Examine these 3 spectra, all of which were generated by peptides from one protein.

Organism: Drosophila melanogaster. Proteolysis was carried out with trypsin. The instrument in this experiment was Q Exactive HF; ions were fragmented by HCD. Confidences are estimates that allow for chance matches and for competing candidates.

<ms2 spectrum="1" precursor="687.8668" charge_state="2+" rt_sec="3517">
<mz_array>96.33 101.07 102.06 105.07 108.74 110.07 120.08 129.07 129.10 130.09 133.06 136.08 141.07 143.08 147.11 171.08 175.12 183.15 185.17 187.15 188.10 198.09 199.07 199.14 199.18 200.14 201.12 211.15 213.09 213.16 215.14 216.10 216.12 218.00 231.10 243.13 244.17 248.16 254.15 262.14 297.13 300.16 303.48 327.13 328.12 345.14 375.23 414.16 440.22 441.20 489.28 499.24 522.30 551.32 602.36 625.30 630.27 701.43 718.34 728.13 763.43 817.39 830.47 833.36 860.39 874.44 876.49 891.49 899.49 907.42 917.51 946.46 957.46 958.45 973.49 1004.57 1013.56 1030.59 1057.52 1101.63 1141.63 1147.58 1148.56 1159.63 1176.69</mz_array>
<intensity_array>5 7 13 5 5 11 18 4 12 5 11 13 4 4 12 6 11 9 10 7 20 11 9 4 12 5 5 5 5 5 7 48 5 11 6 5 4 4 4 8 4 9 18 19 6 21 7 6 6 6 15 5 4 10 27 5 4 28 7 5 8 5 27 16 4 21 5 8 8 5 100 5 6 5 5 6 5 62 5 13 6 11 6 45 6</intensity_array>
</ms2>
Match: NTELSEVLNSLR (99%)
Identified fragments:
* 102.06 = imm E
* 175.12 = y1
* 185.17 = internal-VL-CO
* 188.10 = a2
* 198.09 = b2-H2O
* 199.07 = b2-NH3
* 201.12 = internal-LS
* 213.09 = internal-TE-H2O
* 213.16 = internal-VL
* 215.14 = internal-EL-CO
* 216.10 = b2
* 231.10 = internal-TE
* 243.13 = internal-EL
* 327.13 = b3-H2O
* 328.12 = b3-NH3
* 345.14 = b3
* 375.23 = y3
* 440.22 = b4-H2O
* 441.20 = b4-NH3
* 489.28 = y4
* 602.36 = y5
* 701.43 = y6
* 830.47 = y7
* 899.49 = y8-H2O
* 917.51 = y8
* 1013.56 = y9-NH3
* 1030.59 = y9
* 1141.63 = y10-H2O
* 1159.63 = y10

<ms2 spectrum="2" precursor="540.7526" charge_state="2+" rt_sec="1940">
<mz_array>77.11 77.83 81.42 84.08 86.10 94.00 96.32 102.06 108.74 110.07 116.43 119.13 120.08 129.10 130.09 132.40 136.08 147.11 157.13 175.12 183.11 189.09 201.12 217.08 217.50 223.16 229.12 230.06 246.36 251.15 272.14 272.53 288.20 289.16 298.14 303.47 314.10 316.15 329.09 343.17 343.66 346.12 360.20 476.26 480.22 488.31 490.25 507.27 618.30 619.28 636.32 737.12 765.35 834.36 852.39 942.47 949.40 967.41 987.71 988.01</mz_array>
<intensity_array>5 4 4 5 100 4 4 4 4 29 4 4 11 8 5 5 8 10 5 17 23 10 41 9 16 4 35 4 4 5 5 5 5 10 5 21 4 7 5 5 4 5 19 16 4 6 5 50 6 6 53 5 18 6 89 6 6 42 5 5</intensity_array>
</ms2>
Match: LDSEEFANR (99%)
Identified fragments:
* 86.10 = imm L/I
* 102.06 = imm E
* 120.08 = imm F
* 175.12 = y1
* 189.09 = internal-SE-CO
* 201.12 = a2
* 217.08 = internal-SE
* 229.12 = b2
* 272.14 = y2-NH3
* 289.16 = y2
* 298.14 = b3-H2O
* 316.15 = b3
* 343.17 = y3-NH3
* 346.12 = internal-SEE
* 360.20 = y3
* 507.27 = y4
* 618.30 = y5-H2O
* 619.28 = y5-NH3
* 636.32 = y5
* 765.35 = y6
* 852.39 = y7
* 949.40 = y8-H2O
* 967.41 = y8

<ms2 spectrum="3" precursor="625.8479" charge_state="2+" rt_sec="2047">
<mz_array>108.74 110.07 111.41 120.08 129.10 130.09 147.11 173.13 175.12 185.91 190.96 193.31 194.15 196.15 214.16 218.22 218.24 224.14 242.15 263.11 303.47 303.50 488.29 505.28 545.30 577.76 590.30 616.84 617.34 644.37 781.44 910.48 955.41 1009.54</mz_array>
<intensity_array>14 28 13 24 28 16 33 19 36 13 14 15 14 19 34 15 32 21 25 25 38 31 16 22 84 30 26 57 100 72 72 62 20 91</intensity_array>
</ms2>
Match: QLVEHVGALER (99%)
Identified fragments:
* 110.07 = imm H
* 175.12 = y1
* 214.16 = a2
* 224.14 = b2-H2O
* 242.15 = b2
* 488.29 = y4
* 505.28 = y9^2+
* 545.30 = y5
* 590.30 = b5-NH3
* 616.84 = precursor-H2O^2+
* 617.34 = precursor-NH3^2+
* 644.37 = y6
* 781.44 = y7
* 910.48 = y8
* 1009.54 = y9

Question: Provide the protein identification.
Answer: RE72291p (GM130, Q8IGK8).

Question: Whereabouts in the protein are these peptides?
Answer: NTELSEVLNSLR (342-353), QLVEHVGALER (358-368), LDSEEFANR (504-512).

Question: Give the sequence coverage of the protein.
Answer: 32 of 840 amino acid residues (4%).